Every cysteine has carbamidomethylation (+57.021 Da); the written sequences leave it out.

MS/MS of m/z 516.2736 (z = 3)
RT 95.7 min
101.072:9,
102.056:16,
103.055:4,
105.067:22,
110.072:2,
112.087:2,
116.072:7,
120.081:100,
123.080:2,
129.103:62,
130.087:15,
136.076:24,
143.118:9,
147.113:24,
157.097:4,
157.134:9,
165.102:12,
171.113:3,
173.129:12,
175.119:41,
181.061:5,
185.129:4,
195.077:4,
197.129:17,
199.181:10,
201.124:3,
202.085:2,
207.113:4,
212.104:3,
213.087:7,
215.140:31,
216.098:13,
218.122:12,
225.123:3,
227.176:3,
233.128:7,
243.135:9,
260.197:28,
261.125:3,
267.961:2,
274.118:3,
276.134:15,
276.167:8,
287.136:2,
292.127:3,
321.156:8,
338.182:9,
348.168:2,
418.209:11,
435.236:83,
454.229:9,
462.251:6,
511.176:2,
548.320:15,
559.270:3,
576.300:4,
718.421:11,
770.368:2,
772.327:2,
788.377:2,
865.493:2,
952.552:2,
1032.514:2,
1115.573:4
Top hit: GVFQYSFGLIPYR 99%
Modified residues: none; Elemental formula: C76H107N17O18; Monoisotopic mass: 1545.7980 Da; Mass error: +0.6 ppm; Intensity explained: 60%; Source protein: 2-acylglycerol O-acyltransferase 2 (MOGAT2, Q3SYC2); Protein positions: 265-277; Neutral mass: 1545.799 Da
Identified fragments: imm(Q) 101.07 | imm(R-NH3) 112.09 | imm(F) 120.08 | a2 129.10 | imm(Y) 136.08 | internal GL-CO 143.12 | b2 157.10 | internal GL 171.11 | y1 175.12 | internal LI-CO 199.18 | y3^2 218.12 | internal LI 227.18 | internal PY-CO 233.13 | internal PY 261.13 | internal FQ 276.13 | a3 276.17 | internal QY 292.13 | y2-NH3 321.16 | y2 338.18 | y3-NH3 418.21 | y3 435.24 | y4 548.32 | y6 718.42 | y7 865.49

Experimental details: Species: Homo sapiens. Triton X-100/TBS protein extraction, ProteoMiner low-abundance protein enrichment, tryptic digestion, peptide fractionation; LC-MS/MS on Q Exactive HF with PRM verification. Sample conditions: material: colon tissue; method: LC-MS/MS, Q Exactive HF. The proteins had been digested by trypsin. Precursors were fragmented using HCD.